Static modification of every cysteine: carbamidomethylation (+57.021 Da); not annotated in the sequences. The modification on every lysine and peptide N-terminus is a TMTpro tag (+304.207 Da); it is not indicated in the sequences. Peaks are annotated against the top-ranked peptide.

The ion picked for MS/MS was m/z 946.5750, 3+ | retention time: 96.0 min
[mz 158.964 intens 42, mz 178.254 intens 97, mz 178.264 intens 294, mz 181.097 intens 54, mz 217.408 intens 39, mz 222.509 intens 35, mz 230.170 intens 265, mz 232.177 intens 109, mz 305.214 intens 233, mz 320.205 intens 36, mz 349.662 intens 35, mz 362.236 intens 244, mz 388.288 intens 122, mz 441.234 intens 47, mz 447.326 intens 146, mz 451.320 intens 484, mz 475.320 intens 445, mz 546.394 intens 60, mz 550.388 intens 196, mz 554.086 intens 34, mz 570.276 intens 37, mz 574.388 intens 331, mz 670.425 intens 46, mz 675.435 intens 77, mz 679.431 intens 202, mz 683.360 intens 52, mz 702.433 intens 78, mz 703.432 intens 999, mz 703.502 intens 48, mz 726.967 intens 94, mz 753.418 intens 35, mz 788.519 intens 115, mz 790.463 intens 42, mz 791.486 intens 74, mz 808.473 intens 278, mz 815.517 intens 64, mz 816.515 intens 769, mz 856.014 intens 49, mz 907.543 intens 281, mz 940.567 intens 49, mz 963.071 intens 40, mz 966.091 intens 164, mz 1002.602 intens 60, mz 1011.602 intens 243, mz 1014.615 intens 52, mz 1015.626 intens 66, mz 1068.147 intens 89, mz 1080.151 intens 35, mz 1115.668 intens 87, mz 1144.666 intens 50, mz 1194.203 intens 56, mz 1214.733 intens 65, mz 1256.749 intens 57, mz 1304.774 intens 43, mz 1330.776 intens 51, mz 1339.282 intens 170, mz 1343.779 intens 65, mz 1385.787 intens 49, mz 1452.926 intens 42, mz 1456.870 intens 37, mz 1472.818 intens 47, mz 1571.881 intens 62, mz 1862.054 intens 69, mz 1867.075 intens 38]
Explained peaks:
- b4, 703.43
- b5, 816.52
- y1, 451.32
- b2, 475.32
- b3, 574.39
- y5, 907.54
- y4, 808.47
- b1, 362.24
- y12++, 1011.60
- whole tag, 305.21
- y3, 679.43
- y2, 550.39
- b12++, 966.09
- a2, 447.33
- a5, 788.52
- y7++, 726.97
- y13++, 1068.15
- a4, 675.44
- y8++, 791.49
- b13++, 1015.63
- a3, 546.39
- y12-H2O++, 1002.60
- b9, 1256.75
- b16++, 1194.20
- PTLEEL internal, 683.36
- b7, 1014.62
- b15++, 1144.67
- p-H2O+++, 940.57
- b10, 1385.79
- y9++, 856.01
- ELPT internal, 441.23
- y6++, 670.43
- y7, 1452.93
- y4-H2O, 790.46
- y11++, 963.07
- PTLEE internal, 570.28
- b14++, 1080.15
Putative peptide: GIVELPTLEELKVEEVK (confidence 99%)
Calculated monoisotopic mass: 2836.6983 Da
Error: +1.7 ppm
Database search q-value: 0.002
From protein: NADH dehydrogenase [ubiquinone] 1 alpha subcomplex subunit 8 (Ndufa8, Q9DCJ5)
Location: 3-19
Taxon: Mus musculus
Precursor neutral mass: 2836.703 Da
Order taken from the database: none

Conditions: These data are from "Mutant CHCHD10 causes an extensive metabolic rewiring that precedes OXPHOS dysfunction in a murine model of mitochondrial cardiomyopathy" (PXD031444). The sample comes from Mus musculus. Experimental condition: material: heart. The proteins were cleaved with trypsin. The spectra come from Orbitrap Fusion Lumos, and fragmentation was by HCD.